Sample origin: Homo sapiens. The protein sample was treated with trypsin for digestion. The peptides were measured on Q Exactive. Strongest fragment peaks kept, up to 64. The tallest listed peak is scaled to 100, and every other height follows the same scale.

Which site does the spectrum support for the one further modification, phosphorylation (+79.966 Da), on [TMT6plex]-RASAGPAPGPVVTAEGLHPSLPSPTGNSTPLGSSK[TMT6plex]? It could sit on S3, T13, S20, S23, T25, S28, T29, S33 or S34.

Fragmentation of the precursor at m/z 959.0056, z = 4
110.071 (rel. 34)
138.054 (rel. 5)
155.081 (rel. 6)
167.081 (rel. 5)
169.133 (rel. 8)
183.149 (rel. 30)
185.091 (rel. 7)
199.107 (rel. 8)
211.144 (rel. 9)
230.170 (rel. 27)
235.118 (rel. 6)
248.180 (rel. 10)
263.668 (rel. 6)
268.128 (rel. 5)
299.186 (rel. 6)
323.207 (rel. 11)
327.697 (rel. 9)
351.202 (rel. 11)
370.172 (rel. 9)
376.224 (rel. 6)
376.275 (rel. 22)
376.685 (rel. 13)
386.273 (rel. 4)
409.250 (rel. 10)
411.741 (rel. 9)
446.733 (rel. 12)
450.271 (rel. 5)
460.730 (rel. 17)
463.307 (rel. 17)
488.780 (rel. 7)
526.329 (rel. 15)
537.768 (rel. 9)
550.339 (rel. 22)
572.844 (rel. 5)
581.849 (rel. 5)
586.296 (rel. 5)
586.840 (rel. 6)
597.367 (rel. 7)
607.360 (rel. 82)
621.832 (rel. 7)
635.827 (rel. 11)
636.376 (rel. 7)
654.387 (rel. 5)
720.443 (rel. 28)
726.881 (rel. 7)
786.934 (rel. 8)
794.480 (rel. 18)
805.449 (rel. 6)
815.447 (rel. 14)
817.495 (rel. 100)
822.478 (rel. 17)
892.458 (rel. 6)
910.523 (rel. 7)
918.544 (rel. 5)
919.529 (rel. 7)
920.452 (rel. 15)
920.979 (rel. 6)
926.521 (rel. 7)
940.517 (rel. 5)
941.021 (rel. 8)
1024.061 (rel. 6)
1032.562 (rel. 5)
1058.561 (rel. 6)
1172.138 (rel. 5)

The modification is located at S3, i.e. [TMT6plex]-RAS[Phospho]AGPAPGPVVTAEGLHPSLPSPTGNSTPLGSSK[TMT6plex]. For b5++ at 376.685, b7++ at 460.730 and b7 at 920.452, S3 gives a match and placement on T13 gives none. When tested against b5++ at 376.685, b7++ at 460.730 and b7 at 920.452, the placement at S3 holds and the placement at S20 does not. Evidence: b5++ at 376.685, b7++ at 460.730 and b7 at 920.452. Fits S3. Does not fit S23.

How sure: 99%
Fragment annotation: 110.071 (imm H), 155.081 (internal-GP), 167.081 (internal-PS-H2O), 183.149 (internal-LP-CO), 185.091 (internal-PS), 199.107 (internal-PT), 211.144 (internal-LP), 230.170 (cleaved tag), 235.118 (internal-HP), 263.668 (b3-H3PO4++), 299.186 (b4-H3PO4++), 327.697 (b5-H3PO4++), 351.202 (internal-PGPV), 370.172 (internal-PTGN), 376.224 (b6-H3PO4++), 376.275 (y1), 376.685 (b5++), 386.273 (b1), 409.250 (y6++), 411.741 (b7-H3PO4++), 450.271 (internal-PGPVV), 460.730 (b7++), 463.307 (y2), 488.780 (b9-H3PO4++), 526.329 (b3-H3PO4), 537.768 (b9++), 550.339 (y3), 586.296 (b10++), 586.840 (b11-H3PO4++), 597.367 (b4-H3PO4), 607.360 (y4), 635.827 (b11++), 636.376 (b12-H3PO4++), 654.387 (b5-H3PO4), 720.443 (y5), 726.881 (b13-H2O++), 786.934 (b15-H3PO4++), 815.447 (b16-H3PO4++), 817.495 (y6), 822.478 (b7-H3PO4), 892.458 (a7), 918.544 (y7), 919.529 (b8-H3PO4), 920.452 (b7), 920.979 (b17++), 940.517 (b18-H3PO4++), 941.021 (b18-H3PO4++ isotope), 1032.562 (b20-H3PO4++)